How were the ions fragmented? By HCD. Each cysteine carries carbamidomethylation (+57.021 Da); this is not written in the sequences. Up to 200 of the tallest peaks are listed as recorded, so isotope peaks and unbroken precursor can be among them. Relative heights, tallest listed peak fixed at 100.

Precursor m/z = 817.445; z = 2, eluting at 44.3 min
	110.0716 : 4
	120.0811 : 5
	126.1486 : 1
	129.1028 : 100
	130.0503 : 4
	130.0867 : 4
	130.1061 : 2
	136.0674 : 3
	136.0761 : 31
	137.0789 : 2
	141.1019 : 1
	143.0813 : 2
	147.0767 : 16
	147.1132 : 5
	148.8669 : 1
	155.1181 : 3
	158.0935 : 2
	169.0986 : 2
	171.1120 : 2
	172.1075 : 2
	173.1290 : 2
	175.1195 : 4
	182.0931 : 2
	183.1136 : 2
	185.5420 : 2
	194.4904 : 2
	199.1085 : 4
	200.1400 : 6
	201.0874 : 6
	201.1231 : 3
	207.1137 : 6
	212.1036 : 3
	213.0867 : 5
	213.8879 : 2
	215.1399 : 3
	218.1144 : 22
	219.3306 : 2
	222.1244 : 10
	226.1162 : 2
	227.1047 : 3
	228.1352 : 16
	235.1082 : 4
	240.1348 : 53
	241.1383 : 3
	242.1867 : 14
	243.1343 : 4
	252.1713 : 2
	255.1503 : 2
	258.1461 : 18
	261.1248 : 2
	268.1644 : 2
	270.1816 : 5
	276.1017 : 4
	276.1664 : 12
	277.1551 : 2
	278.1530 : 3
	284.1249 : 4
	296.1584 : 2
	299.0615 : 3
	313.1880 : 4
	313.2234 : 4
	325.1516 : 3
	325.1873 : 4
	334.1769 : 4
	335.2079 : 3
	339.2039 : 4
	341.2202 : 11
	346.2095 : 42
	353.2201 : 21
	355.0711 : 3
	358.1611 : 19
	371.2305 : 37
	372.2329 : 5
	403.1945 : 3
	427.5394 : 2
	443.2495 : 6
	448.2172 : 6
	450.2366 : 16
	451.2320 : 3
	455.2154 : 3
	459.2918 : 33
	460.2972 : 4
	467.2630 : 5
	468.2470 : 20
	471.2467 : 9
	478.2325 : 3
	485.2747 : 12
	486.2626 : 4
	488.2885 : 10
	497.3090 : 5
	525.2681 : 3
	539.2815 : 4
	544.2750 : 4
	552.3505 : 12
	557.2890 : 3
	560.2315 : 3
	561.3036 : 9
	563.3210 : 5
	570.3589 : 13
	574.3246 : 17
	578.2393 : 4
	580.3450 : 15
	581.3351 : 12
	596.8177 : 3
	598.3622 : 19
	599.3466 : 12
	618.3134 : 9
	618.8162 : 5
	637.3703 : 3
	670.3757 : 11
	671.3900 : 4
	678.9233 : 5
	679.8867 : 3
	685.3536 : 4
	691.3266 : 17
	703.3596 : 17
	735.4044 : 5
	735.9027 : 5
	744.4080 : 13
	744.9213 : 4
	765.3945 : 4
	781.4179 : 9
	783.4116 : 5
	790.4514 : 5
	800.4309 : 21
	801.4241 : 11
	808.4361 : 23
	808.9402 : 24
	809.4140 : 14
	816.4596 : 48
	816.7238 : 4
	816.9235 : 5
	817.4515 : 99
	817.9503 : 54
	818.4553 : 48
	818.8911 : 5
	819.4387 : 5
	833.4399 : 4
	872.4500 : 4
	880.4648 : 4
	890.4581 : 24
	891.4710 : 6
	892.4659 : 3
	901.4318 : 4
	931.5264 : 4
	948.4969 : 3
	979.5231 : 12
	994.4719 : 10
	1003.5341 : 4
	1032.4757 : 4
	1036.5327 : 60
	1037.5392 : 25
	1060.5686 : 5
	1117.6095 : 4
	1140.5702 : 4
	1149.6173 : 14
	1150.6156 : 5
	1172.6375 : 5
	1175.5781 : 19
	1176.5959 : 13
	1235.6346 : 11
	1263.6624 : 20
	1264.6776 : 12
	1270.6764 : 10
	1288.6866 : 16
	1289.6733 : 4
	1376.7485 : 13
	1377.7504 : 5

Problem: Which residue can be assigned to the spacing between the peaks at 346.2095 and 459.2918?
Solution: That is a gap of 113.0823, so it matches leucine or isoleucine (L/I) (residue mass 113.0841).

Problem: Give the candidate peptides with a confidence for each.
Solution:
* EKLNIGYIEDLKAQ	high

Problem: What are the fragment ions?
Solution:
130.05 y1-NH3
136.08 imm. Y
137.08 imm. Y iso1
147.08 y1
171.11 IG internal
200.14 KA internal
201.09 y2-NH3
215.14 IE-CO internal
218.11 y2
228.14 LN internal
240.13 b2-H2O
241.14 b2-H2O iso1
242.19 KL internal
243.13 IE internal
258.15 b2
277.16 YI internal
313.22 LKA internal
334.18 IGY internal
341.22 LNI internal
346.21 y3
353.22 b3-H2O
358.16 IED internal
371.23 b3
372.23 b3 iso1
448.22 NIGY internal
459.29 y4
460.30 y4 iso1
467.26 b4-H2O
468.25 b4-NH3
471.25 IEDL internal
485.27 b4
557.29 y5-NH3
570.36 a5
574.32 y5
580.35 b5-H2O
581.34 b5-NH3
598.36 b5
637.37 b6-H2O
685.35 y6-H2O
703.36 y6
735.40 b13-H2O++
735.90 b13-H2O++ iso1
744.41 b13++
800.43 b7-H2O
801.42 b7-NH3
808.44 precursor-H2O++
808.94 precursor-H2O++ iso1
817.45 precursor++
817.95 precursor++ iso1
818.46 precursor++ iso2
931.53 b8
979.52 y8
1036.53 y9
1037.54 y9 iso1
1060.57 b9
1149.62 y10
1150.62 y10 iso1
1263.66 y11
1270.68 b11-H2O
1288.69 b11
1376.75 y12
1377.75 y12 iso1

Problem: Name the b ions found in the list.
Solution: b2, b3, b4, b5, b8, b9, b11 and b13.

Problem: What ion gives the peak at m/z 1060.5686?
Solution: The peak at m/z 1060.5686 is b9: the first 9 residues (EKLNIGYIE), charge 1+.

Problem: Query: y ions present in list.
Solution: y1, y2, y3, y4, y5, y6, y8, y9, y10, y11 and y12.